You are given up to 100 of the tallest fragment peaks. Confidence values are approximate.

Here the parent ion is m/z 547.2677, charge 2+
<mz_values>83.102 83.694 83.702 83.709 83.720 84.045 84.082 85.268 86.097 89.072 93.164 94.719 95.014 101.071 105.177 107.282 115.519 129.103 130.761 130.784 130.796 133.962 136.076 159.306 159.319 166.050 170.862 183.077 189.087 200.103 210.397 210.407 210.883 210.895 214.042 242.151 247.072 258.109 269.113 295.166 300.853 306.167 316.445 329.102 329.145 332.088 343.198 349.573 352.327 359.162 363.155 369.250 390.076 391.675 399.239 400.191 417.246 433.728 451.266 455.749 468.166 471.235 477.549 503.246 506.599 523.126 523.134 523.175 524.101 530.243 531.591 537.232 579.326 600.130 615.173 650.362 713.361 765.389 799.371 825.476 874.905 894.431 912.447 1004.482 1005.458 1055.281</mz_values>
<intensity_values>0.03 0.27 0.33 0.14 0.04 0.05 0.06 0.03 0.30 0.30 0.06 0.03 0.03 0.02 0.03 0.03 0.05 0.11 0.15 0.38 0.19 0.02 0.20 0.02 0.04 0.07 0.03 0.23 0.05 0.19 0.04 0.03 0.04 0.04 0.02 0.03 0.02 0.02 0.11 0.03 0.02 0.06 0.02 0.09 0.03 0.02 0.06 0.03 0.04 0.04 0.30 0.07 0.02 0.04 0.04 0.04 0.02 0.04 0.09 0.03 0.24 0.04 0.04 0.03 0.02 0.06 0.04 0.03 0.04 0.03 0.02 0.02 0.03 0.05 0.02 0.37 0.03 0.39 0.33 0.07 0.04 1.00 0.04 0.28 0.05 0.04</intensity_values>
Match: AQEDAQRLY
Reliability: 99%
Runners-up: none found
Modified residues: none
Cleavages seen: 7 of 8
From protein: Annexin A7 (ANXA7, P20073)
Residues: 342-350
Observed mass: 1092.521 Da
Stretches of unproven order: A1-Q2
Matched peaks: 295.17 y2, 451.27 y3, 579.33 y4, 650.36 y5, 765.39 y6, 894.43 y7, 200.10 b2, 329.15 b3, 799.37 b7, 400.19 b7 2+, 912.45 b8, 1004.48 y8-H2O, 1005.46 y8-NH3, 183.08 b2-NH3, 391.68 b7-NH3 2+, 258.11 QE internal, 471.24 DAQR internal, 84.05 E-H2O immonium, 86.10 L/I immonium, 101.07 Q immonium, 136.08 Y immonium

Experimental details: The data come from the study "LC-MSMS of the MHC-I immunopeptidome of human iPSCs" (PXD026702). This sample is of Homo sapiens origin. Digestion: none; peptides measured without protease treatment. The mass spectrometer used for acquisition was Q Exactive HF.